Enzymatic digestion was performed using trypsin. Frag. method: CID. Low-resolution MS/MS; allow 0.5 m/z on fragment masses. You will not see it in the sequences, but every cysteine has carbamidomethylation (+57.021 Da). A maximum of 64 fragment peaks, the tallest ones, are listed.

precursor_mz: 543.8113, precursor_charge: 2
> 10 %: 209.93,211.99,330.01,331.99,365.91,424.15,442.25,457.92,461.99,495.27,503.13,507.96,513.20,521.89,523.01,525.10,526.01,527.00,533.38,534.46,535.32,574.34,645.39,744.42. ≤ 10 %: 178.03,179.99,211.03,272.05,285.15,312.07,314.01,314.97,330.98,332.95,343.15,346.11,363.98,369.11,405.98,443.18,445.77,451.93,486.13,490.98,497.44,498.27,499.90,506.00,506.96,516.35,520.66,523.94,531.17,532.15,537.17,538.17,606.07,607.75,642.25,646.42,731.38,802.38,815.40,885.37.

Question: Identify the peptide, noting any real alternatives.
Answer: ATVAVAEVQAK
Estimated confidence: confident, 99%

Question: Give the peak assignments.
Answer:
mz,ion
534.46,p-H2O++
645.39,y6
442.25,b5
513.20,b6
495.27,b6-H2O
574.34,y5
744.42,y7
457.92,y9++
343.15,b4
642.25,b7
815.40,y8
646.42,y6 isotope
272.05,b3
346.11,y3